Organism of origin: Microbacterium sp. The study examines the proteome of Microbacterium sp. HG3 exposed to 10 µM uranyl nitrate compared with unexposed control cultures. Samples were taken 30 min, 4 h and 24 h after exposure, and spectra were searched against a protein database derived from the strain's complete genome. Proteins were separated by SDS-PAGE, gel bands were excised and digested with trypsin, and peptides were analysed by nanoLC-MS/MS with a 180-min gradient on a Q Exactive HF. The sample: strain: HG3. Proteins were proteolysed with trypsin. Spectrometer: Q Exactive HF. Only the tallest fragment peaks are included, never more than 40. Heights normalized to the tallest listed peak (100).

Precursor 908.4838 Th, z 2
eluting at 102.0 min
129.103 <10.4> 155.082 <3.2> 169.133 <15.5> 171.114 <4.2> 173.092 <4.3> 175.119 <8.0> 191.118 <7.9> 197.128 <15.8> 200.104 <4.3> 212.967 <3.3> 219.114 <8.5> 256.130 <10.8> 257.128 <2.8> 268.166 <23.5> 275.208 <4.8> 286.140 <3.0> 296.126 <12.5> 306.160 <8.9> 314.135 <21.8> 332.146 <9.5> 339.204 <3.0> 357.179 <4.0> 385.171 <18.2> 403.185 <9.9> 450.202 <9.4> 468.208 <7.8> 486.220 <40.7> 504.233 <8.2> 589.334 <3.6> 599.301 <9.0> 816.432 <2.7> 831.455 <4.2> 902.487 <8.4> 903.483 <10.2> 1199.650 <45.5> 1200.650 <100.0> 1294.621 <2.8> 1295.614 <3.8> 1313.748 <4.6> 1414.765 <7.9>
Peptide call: [Acetyl]-STTATLPTVSGPILEMR
Estimated confidence: probable, 90%
Precursor error: +4.5 ppm
Explained intensity: 43%
Bond coverage: 7 of 16
Protein: Xylose ABC transporter ATP-binding protein (MLI01_25320, A0A4Y4BC41)
Position in protein: 2-18
Residues the ladder does not order: S1-T3, P7-V9, S10-E15
Matched peaks:
  1199.650 y11
  486.220 b5-H2O
  268.166 int. GPI
  314.135 b3-H2O
  385.171 b4-H2O
  403.185 b4
  332.146 b3
  599.301 b6-H2O
  306.160 y2
  902.487 y8
  504.233 b5
  175.119 y1